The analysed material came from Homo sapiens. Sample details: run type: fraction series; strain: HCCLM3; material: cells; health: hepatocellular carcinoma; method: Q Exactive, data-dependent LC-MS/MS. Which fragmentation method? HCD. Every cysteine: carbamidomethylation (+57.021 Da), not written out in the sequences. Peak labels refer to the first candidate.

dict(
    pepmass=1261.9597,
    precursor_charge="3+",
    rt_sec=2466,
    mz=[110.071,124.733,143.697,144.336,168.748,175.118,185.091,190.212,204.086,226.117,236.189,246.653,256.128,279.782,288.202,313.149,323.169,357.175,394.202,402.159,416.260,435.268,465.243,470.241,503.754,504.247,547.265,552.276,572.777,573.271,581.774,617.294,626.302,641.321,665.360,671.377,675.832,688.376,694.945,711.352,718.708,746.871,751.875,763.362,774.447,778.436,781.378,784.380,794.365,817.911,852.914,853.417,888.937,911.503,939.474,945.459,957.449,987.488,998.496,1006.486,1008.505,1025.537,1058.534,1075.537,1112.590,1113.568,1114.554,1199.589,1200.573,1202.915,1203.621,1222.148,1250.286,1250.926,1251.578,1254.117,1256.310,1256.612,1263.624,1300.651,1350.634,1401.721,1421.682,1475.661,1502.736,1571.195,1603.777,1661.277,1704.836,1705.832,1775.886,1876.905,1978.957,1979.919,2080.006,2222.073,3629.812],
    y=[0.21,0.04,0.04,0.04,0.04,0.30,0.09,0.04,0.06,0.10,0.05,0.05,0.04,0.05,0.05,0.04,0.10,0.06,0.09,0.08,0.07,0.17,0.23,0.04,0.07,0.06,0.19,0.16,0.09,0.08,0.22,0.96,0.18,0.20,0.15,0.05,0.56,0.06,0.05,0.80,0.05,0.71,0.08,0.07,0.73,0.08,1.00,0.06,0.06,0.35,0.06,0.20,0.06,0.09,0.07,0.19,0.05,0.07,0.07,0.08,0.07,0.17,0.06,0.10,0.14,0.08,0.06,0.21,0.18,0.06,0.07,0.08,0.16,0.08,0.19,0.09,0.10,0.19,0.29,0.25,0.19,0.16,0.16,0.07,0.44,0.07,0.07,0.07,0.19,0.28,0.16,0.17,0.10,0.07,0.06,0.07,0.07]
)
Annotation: Imm-H at 110.071; y(1) at 175.118; int(GAP) at 226.117; y(2) at 288.202; int(PQS) at 313.149; b(3) at 323.169; b(4) at 394.202; y(3) at 435.268; b(5) at 465.243; b(6) at 552.276; y(14)++ at 751.875; b(9)-H2O at 763.362; y(6) at 774.447; b(9) at 781.378; y(16)++ at 852.914; y(7) at 911.503; b(11) at 1006.486; y(9)-NH3 at 1008.505; y(9) at 1025.537; y(21)++ at 1075.537; y(10) at 1112.590; y(11) at 1199.589; b(14) at 1251.578; p-NH3+++ at 1256.310; y(12) at 1300.651; b(15) at 1350.634; y(13) at 1401.721; b(16) at 1421.682; y(14) at 1502.736; y(15) at 1603.777; y(16) at 1704.836; b(20) at 1705.832; y(17) at 1775.886; y(18) at 1876.905; b(24) at 2080.006
First choice: PPQAASTGAPQSSAVAAAAATTTATTTTTSSGGHPLEFLR [99%]
Modified residues: none | Molecular formula: C160H259N47O59 | Monoisotopic mass: 3782.8711 Da | Precursor mass error: -3.7 ppm | Explained intensity: 44% | Cleavages seen: 26 of 39 | Source protein: UV excision repair protein RAD23 homolog B (RAD23B, P54727) | Protein's organism: Homo sapiens | Observed mass: 3782.857 Da | Residues the ladder does not order: P1-Q3, T7-A9, P10-Q11, S12-A14, P35-E37